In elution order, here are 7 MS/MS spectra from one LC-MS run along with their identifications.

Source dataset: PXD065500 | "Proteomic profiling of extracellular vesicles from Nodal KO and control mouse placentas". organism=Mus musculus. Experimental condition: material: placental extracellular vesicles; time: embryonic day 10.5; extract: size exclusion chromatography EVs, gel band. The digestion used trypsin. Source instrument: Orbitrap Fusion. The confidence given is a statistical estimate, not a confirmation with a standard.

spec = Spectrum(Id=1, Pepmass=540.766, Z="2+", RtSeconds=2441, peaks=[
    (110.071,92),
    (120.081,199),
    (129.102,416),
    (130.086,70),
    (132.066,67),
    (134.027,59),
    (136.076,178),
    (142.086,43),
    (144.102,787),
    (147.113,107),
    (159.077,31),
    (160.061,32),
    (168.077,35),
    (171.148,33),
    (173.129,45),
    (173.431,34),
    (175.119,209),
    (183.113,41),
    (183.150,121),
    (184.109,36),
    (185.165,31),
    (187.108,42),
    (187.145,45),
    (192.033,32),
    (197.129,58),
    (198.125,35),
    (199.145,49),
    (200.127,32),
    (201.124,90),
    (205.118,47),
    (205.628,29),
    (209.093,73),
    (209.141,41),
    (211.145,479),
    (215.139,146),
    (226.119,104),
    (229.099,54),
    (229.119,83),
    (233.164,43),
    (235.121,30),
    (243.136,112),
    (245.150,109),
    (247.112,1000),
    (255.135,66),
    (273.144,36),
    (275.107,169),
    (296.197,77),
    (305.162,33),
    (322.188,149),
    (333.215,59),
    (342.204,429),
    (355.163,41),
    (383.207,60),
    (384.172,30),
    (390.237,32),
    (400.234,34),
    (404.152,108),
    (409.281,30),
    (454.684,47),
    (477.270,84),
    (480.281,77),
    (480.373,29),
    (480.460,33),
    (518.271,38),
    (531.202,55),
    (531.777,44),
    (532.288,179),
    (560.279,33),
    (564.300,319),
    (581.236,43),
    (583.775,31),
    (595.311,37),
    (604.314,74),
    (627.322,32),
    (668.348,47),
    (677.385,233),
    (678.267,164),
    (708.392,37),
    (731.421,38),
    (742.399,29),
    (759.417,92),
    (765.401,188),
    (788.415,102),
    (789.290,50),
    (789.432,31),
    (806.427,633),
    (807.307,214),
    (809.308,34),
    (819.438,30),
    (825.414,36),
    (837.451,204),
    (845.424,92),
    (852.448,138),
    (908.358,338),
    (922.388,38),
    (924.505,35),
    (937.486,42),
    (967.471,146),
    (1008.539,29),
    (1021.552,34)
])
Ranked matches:
1. C[+58.0055]IELSSGSVK, 0.90
From protein: Sodium/potassium-transporting ATPase subunit alpha-3 (Atp1a3, Q6PIC6); Taxon: Mus musculus
Annotation: 147.113 -> y1 +K, 333.215 -> y3 +SV, 390.237 -> y4 +G, 477.270 -> y5 +S, 564.300 -> y6 +S, 677.385 -> y7 +L, 806.427 -> y8 +E, 275.107 -> b2 +C[+58.0055]I, 404.152 -> b3 +E, 129.102 -> y1-H2O, 130.086 -> y1-NH3, 788.415 -> y8-H2O, 134.027 -> a1, 247.112 -> a2, 789.432 -> y8-H2O iso1
Apparently also in the isolation window: LELEEAATPEGHAVR, charge 3, m/z 541.28; its peaks: 175.119 -> y1, 243.136 -> b2, 668.348 -> y6, 765.401 -> y7, 937.486 -> y9, 1008.539 -> y10

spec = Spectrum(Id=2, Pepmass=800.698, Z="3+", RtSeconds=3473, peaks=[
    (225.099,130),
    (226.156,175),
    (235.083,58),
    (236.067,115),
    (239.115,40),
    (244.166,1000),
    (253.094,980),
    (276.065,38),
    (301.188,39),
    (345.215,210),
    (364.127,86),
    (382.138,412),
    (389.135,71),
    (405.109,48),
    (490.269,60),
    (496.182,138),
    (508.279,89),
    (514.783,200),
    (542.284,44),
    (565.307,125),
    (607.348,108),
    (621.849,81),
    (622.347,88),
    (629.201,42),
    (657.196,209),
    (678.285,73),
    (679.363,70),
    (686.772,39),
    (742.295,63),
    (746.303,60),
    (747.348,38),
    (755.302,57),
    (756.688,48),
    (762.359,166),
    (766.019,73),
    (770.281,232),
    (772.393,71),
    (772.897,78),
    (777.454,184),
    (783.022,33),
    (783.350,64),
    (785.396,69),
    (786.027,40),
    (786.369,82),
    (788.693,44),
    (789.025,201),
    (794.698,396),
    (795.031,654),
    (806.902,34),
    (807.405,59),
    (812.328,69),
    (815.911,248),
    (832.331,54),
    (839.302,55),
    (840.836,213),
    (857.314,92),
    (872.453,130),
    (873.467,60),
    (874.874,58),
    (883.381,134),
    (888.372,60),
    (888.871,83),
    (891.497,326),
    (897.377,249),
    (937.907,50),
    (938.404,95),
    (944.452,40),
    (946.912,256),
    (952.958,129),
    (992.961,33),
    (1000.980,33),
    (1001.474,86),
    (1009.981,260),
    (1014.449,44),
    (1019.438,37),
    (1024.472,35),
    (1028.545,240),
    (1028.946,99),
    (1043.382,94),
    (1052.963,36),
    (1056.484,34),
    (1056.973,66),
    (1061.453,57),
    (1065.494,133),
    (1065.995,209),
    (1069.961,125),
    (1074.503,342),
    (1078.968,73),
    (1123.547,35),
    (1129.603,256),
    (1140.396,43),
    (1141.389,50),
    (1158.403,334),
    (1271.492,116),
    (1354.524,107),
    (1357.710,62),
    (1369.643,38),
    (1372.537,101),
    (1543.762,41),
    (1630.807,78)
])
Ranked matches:
1. DHENC[+58.0055]ISGEDITHNGIVYTPK, 0.90
From protein: Pregnancy zone protein (Pzp, Q61838); Taxon: Mus musculus
Annotation: 244.166 -> y2 +PK, 345.215 -> y3 +T, 508.279 -> y4 +Y, 607.348 -> y5 +V, 777.454 -> y7 +GI, 891.497 -> y8 +N, 514.783 -> y9++ +H, 1129.603 -> y10 +T, 565.307 -> y10++, 621.849 -> y11++ +I, 1357.710 -> y12 +D, 679.363 -> y12++, 772.393 -> y14++ +GE, 1630.807 -> y15 +S, 815.911 -> y15++, 872.453 -> y16++ +I, 952.958 -> y17++ +C[+58.0055], 1009.981 -> y18++ +N, 1074.503 -> y19++ +E, 762.359 -> y20+++ +H, 253.094 -> b2 +DH, 382.138 -> b3 +E, 496.182 -> b4 +N, 657.196 -> b5 +C[+58.0055], 770.281 -> b6 +I, 857.314 -> b7 +S, 1043.382 -> b9 +GE, 1158.403 -> b10 +D, 1271.492 -> b11 +I, 1372.537 -> b12 +T, 686.772 -> b12++, 755.302 -> b13++ +H, 812.328 -> b14++ +N, 840.836 -> b15++ +G, 897.377 -> b16++ +I, 946.912 -> b17++ +V, 1078.968 -> b19++ +YT, 226.156 -> y2-H2O, 490.269 -> y4-H2O, 806.902 -> y15-H2O++, 807.405 -> y15-NH3++, 944.452 -> y17-NH3++, 1000.980 -> y18-H2O++, 1001.474 -> y18-NH3++, 1065.494 -> y19-H2O++, 1065.995 -> y19-NH3++, 235.083 -> b2-H2O, 364.127 -> b3-H2O, 839.302 -> b7-H2O, 1140.396 -> b10-H2O, 1141.389 -> b10-NH3, 1354.524 -> b12-H2O, 746.303 -> b13-H2O++, 888.372 -> b16-H2O++, 888.871 -> b16-NH3++, 937.907 -> b17-H2O++, 938.404 -> b17-NH3++, 1019.438 -> b18-H2O++, 1069.961 -> b19-H2O++, 225.099 -> a2, 629.201 -> a5, 742.295 -> a6, 794.698 -> parent-H2O+++, 795.031 -> parent-NH3+++, 239.115 -> TH internal, 276.065 -> NC[+58.0055] internal, 389.135 -> SGED internal, 405.109 -> ENC[+58.0055] internal, 622.347 -> y11++ iso1, 772.897 -> y14++ iso1

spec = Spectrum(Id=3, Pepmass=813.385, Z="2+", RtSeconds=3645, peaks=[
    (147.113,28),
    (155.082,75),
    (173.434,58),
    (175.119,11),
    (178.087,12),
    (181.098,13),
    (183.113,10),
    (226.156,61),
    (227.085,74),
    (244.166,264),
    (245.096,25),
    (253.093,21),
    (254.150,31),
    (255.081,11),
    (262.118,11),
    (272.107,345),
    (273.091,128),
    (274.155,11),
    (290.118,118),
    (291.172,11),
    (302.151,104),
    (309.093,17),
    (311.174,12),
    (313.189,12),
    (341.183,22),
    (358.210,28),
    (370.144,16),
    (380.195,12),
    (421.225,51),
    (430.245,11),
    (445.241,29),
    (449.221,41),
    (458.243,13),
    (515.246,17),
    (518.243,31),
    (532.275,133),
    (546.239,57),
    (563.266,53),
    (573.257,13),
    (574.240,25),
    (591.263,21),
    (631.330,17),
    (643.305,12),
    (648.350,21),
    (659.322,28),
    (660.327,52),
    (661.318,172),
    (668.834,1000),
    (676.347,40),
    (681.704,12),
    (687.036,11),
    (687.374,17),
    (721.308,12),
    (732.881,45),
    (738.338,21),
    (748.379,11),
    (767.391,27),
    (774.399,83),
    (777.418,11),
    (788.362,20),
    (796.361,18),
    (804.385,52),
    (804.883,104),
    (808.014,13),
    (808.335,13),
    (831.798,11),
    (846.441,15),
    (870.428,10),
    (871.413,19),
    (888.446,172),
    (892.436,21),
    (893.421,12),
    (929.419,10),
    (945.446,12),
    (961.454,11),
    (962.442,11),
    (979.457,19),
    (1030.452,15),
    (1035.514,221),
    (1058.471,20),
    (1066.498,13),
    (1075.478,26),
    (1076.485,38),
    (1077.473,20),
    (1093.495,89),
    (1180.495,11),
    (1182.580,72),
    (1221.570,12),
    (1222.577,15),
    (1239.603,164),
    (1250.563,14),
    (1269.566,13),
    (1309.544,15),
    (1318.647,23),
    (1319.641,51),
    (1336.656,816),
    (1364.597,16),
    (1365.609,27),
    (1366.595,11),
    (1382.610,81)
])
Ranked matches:
1. C[+58.0055]KPGFFNLESSNPK, 0.90
From protein: Laminin subunit gamma-1 (Lamc1, P02468); Taxon: Mus musculus
Annotation: 147.113 -> y1 +K, 244.166 -> y2 +P, 358.210 -> y3 +N, 445.241 -> y4 +S, 532.275 -> y5 +S, 661.318 -> y6 +E, 774.399 -> y7 +L, 888.446 -> y8 +N, 1035.514 -> y9 +F, 1182.580 -> y10 +F, 1239.603 -> y11 +G, 1336.656 -> y12 +P, 668.834 -> y12++, 732.881 -> y13++ +K, 290.118 -> b2 +C[+58.0055]K, 591.263 -> b5 +PGF, 738.338 -> b6 +F, 1382.610 -> b12, 226.156 -> y2-H2O, 341.183 -> y3-NH3, 515.246 -> y5-NH3, 643.305 -> y6-H2O, 870.428 -> y8-H2O, 871.413 -> y8-NH3, 1222.577 -> y11-NH3, 1318.647 -> y12-H2O, 1319.641 -> y12-NH3, 272.107 -> b2-H2O, 273.091 -> b2-NH3, 370.144 -> b3-NH3, 573.257 -> b5-H2O, 574.240 -> b5-NH3, 721.308 -> b6-NH3, 1076.485 -> b9-H2O, 1077.473 -> b9-NH3, 1250.563 -> b11-H2O, 1364.597 -> b12-H2O, 563.266 -> a5, 804.385 -> parent-H2O++, 804.883 -> parent-NH3++, 155.082 -> PG internal, 262.118 -> FN internal, 302.151 -> PGF internal, 430.245 -> KPGF internal, 449.221 -> PGFF internal, 676.347 -> PGFFNL internal, 1365.609 -> b12-H2O iso1, 1366.595 -> b12-H2O iso2

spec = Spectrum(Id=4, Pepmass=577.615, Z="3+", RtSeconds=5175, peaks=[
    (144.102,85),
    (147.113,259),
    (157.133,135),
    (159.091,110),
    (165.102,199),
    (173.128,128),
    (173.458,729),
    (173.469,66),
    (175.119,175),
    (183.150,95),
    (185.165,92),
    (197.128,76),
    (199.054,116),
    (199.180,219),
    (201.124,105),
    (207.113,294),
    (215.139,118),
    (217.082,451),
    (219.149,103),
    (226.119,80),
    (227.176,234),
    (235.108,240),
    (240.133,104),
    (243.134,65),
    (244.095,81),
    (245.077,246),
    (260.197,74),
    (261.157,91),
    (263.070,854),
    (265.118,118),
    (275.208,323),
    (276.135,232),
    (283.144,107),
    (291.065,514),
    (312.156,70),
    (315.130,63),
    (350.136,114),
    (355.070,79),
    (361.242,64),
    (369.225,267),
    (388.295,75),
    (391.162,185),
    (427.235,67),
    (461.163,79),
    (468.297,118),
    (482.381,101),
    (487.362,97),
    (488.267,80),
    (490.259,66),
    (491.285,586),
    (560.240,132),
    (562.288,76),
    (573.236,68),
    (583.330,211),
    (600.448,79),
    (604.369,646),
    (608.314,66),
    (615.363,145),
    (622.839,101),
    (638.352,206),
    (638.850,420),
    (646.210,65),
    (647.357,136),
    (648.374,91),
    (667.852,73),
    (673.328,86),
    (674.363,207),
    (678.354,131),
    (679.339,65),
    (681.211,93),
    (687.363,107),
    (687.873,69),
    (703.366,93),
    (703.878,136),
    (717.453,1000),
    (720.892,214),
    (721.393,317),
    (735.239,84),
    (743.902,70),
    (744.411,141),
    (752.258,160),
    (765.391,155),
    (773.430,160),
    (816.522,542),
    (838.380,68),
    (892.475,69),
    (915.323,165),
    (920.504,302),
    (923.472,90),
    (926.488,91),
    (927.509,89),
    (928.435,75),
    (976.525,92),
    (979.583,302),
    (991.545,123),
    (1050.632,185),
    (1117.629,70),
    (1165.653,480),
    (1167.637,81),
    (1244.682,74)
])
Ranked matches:
1. C[+58.0055]EFQDAYVLLSEKK, 0.90
From protein: 60 kDa heat shock protein, mitochondrial (Hspd1, P63038); Taxon: Mus musculus
Annotation: 147.113 -> y1 +K, 275.208 -> y2 +K, 491.285 -> y4 +SE, 604.369 -> y5 +L, 717.453 -> y6 +L, 816.522 -> y7 +V, 979.583 -> y8 +Y, 1050.632 -> y9 +A, 1165.653 -> y10 +D, 583.330 -> y10++, 647.357 -> y11++ +Q, 720.892 -> y12++ +F, 291.065 -> b2 +C[+58.0055]E, 752.258 -> b6, 915.323 -> b7 +Y, 638.352 -> y11-H2O++, 638.850 -> y11-NH3++, 735.239 -> b6-NH3, 263.070 -> a2, 173.128 -> LS-CO internal, 199.180 -> LL-CO internal, 201.124 -> LS internal, 207.113 -> AY-CO internal, 217.082 -> SE internal, 227.176 -> LL internal, 235.108 -> AY internal, 244.095 -> QD internal, 276.135 -> FQ internal, 315.130 -> QDA internal, 350.136 -> DAY internal, 391.162 -> FQD internal, 721.393 -> y12++ iso1

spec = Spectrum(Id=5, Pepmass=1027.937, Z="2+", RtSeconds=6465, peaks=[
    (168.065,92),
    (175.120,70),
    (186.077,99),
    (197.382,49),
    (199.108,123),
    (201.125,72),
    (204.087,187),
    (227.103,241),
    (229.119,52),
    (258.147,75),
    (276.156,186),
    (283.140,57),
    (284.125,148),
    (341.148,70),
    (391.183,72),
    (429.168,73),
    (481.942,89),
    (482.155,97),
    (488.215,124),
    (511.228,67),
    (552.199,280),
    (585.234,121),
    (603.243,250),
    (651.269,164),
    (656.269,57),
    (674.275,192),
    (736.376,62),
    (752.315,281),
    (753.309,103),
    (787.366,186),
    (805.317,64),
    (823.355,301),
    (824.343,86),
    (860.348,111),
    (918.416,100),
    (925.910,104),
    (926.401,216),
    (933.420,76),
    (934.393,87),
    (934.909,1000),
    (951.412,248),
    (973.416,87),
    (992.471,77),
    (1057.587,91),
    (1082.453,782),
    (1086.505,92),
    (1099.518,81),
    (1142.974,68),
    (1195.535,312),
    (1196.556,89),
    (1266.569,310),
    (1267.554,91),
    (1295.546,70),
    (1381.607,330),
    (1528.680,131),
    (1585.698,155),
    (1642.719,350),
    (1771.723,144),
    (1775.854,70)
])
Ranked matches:
1. DAPEGGFDAIMQATVC[+58.0055]DEK, 0.90
Annotation: 276.156 -> y2 +EK, 391.183 -> y3 +D, 552.199 -> y4 +C[+58.0055], 651.269 -> y5 +V, 752.315 -> y6 +T, 823.355 -> y7 +A, 951.412 -> y8 +Q, 1082.453 -> y9 +M, 1195.535 -> y10 +I, 1266.569 -> y11 +A, 1381.607 -> y12 +D, 1528.680 -> y13 +F, 1585.698 -> y14 +G, 1642.719 -> y15 +G, 934.909 -> y17++ +PE, 284.125 -> b3 +DAP, 674.275 -> b7, 860.348 -> b9 +DA, 973.416 -> b10 +I, 258.147 -> y2-H2O, 934.393 -> y8-NH3, 925.910 -> y17-H2O++, 926.401 -> y17-NH3++, 656.269 -> b7-H2O, 199.108 -> PE-CO internal, 201.125 -> TV internal, 227.103 -> PE internal, 341.148 -> PEGG internal, 488.215 -> PEGGF internal, 603.243 -> PEGGFD internal, 753.309 -> y6 iso1, 1196.556 -> y10 iso1, 1267.554 -> y11 iso1

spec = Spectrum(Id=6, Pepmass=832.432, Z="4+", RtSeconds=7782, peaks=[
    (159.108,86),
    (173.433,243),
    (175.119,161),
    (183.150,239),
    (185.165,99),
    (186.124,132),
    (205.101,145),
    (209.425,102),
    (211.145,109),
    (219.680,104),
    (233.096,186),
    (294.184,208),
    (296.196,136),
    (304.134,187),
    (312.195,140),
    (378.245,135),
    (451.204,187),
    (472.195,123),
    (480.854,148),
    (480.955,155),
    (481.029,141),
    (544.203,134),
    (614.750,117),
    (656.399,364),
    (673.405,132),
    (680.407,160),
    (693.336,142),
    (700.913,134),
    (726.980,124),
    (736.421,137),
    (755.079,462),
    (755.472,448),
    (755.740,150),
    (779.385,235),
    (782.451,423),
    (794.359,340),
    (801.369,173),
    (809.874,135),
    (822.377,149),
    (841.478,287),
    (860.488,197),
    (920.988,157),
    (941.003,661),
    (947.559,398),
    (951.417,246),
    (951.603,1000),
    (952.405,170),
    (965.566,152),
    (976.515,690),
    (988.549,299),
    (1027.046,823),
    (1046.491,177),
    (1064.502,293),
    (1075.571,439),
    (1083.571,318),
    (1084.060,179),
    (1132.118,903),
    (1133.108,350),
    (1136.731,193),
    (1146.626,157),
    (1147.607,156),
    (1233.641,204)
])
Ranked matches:
1. TMAFLEEELPITAC[+58.0055]GVYTYGKPVPGLVTLR, 0.90
From protein: Pregnancy zone protein (Pzp, Q61838); Taxon: Mus musculus
Annotation: 175.119 -> y1 +R, 755.472 -> y7, 378.245 -> y7++, 951.603 -> y9 +PV, 1136.731 -> y11 +GK, 700.913 -> y13++ +TY, 782.451 -> y14++ +Y, 860.488 -> y16++ +GV, 941.003 -> y17++ +C[+58.0055], 976.515 -> y18++ +A, 1027.046 -> y19++ +T, 1132.118 -> y21++ +PI, 755.079 -> y21+++, 233.096 -> b2 +TM, 304.134 -> b3 +A, 451.204 -> b4 +F, 693.336 -> b6 +LE, 822.377 -> b7 +E, 951.417 -> b8 +E, 1064.502 -> b9 +L, 186.124 -> y3-H2O++, 1046.491 -> b9-H2O, 205.101 -> a2, 294.184 -> PVP internal, 312.195 -> PIT internal, 952.405 -> b8 iso1
Apparently also in the isolation window: IPLQEVLATPSLSASFNAPLLDAK, charge 3, m/z 832.46; its peaks: 211.145 -> b2, 656.399 -> y6, 680.407 -> b6, 841.478 -> y8, 965.566 -> b9, 988.549 -> y9, 1075.571 -> y10, 1146.626 -> y11, 1233.641 -> y12

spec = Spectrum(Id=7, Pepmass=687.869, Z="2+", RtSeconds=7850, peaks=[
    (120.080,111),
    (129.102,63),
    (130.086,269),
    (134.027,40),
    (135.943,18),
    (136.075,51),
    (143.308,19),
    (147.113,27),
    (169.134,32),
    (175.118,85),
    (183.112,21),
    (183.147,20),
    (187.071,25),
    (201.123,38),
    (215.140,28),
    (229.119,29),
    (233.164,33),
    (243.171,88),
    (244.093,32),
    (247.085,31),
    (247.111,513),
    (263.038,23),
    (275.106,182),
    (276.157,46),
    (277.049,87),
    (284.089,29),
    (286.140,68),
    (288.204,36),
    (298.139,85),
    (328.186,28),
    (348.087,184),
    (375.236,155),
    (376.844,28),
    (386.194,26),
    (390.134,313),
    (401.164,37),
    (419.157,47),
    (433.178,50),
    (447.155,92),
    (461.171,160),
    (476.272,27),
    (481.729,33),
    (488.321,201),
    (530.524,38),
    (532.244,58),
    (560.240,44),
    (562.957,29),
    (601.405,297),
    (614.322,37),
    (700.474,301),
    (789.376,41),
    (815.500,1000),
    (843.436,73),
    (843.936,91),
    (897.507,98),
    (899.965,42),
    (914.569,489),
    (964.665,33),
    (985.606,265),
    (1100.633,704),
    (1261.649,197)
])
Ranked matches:
1. LC[+58.0055]DAVDVLLSLR, 0.90
From protein: Lanosterol synthase (Lss, Q8BLN5); Taxon: Mus musculus
Annotation: 175.118 -> y1 +R, 288.204 -> y2 +L, 375.236 -> y3 +S, 488.321 -> y4 +L, 601.405 -> y5 +L, 700.474 -> y6 +V, 815.500 -> y7 +D, 914.569 -> y8 +V, 985.606 -> y9 +A, 1100.633 -> y10 +D, 1261.649 -> y11 +C[+58.0055], 275.106 -> b2 +LC[+58.0055], 390.134 -> b3 +D, 461.171 -> b4 +A, 560.240 -> b5 +V, 247.111 -> a2, 433.178 -> a4, 532.244 -> a5, 183.112 -> LS-H2O internal, 187.071 -> DA internal, 201.123 -> LS internal, 277.049 -> C[+58.0055]D internal, 286.140 -> DAV internal, 328.186 -> DVL internal, 348.087 -> C[+58.0055]DA internal, 401.164 -> DAVD internal, 447.155 -> C[+58.0055]DAV internal